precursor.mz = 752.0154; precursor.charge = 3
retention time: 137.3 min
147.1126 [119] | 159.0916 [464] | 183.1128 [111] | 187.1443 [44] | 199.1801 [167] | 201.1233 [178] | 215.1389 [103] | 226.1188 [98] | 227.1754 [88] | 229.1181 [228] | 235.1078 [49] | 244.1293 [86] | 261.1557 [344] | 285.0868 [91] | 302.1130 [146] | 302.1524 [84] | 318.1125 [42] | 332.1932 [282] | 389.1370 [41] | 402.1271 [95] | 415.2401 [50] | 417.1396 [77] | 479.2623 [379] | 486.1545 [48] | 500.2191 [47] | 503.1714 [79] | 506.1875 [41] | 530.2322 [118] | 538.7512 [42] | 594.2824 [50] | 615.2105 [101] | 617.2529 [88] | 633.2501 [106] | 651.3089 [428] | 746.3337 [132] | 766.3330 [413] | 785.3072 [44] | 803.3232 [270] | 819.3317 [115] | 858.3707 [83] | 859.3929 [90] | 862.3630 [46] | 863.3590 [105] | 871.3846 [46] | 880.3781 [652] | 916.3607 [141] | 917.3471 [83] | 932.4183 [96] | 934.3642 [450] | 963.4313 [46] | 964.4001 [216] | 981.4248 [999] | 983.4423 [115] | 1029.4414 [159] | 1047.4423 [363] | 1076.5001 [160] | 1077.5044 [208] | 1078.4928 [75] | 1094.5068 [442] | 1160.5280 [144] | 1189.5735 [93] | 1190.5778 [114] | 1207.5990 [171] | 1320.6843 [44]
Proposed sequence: LDWDSEGMLLLTNDGDFANK
Confidence: highly likely, 85%
Also possible: LDWDSEGMLILTNDGDFANK, less likely, 10%
The I/L forms fit the peaks equally well.
Mods: none
Chemical formula: C98H148N24O35S
Theoretical neutral mass: 2253.0260 Da
Precursor mass error: -0.7 ppm
Explained intensity: 86%
Cleavages seen: 16 of 19
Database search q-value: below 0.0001
Measured neutral mass: 2253.024 Da
Peak assignments, assuming the first:
147.1126 [119] "y1" | 159.0916 [464] "immonium W" | 183.1128 [111] "unassigned" | 187.1443 [44] "int. LT-CO" | 199.1801 [167] "int. LL-CO" | 201.1233 [178] "a2" | 215.1389 [103] "int. LT" | 226.1188 [98] "unassigned" | 227.1754 [88] "int. LL" | 229.1181 [228] "b2" | 235.1078 [49] "unassigned" | 244.1293 [86] "y2-NH3" | 261.1557 [344] "y2" | 285.0868 [91] "unassigned" | 302.1130 [146] "int. DW" | 302.1524 [84] "int. GML" | 318.1125 [42] "int. EGM" | 332.1932 [282] "y3" | 389.1370 [41] "unassigned" | 402.1271 [95] "int. NDGD" | 415.2401 [50] "int. GMLL" | 417.1396 [77] "int. DWD" | 479.2623 [379] "y4" | 486.1545 [48] "unassigned" | 500.2191 [47] "unassigned" | 503.1714 [79] "unassigned" | 506.1875 [41] "unassigned" | 530.2322 [118] "b4" | 538.7512 [42] "y10-H2O^2" | 594.2824 [50] "y5" | 615.2105 [101] "unassigned" | 617.2529 [88] "b5" | 633.2501 [106] "unassigned" | 651.3089 [428] "y6" | 746.3337 [132] "prec-NH3^3" | 766.3330 [413] "y7" | 785.3072 [44] "b7-H2O" | 803.3232 [270] "b7" | 819.3317 [115] "unassigned" | 858.3707 [83] "unassigned" | 859.3929 [90] "unassigned" | 862.3630 [46] "y8-H2O" | 863.3590 [105] "y8-NH3" | 871.3846 [46] "unassigned" | 880.3781 [652] "y8" | 916.3607 [141] "b8-H2O" | 917.3471 [83] "unassigned" | 932.4183 [96] "unassigned" | 934.3642 [450] "b8" | 963.4313 [46] "y9-H2O" | 964.4001 [216] "y9-NH3" | 981.4248 [999] "y9" | 983.4423 [115] "unassigned" | 1029.4414 [159] "b9-H2O" | 1047.4423 [363] "b9" | 1076.5001 [160] "y10-H2O" | 1077.5044 [208] "y10-H2O 13C" | 1078.4928 [75] "unassigned" | 1094.5068 [442] "y10" | 1160.5280 [144] "b10" | 1189.5735 [93] "y11-H2O" | 1190.5778 [114] "y11-NH3" | 1207.5990 [171] "y11" | 1320.6843 [44] "y12"

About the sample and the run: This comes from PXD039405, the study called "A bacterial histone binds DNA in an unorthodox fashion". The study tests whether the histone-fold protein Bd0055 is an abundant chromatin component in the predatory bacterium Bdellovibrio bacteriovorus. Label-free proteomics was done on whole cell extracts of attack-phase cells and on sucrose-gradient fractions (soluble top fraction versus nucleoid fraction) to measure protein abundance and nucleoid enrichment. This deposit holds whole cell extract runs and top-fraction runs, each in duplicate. Peptides were produced with trypsin as the protease. Fragmentation type: HCD.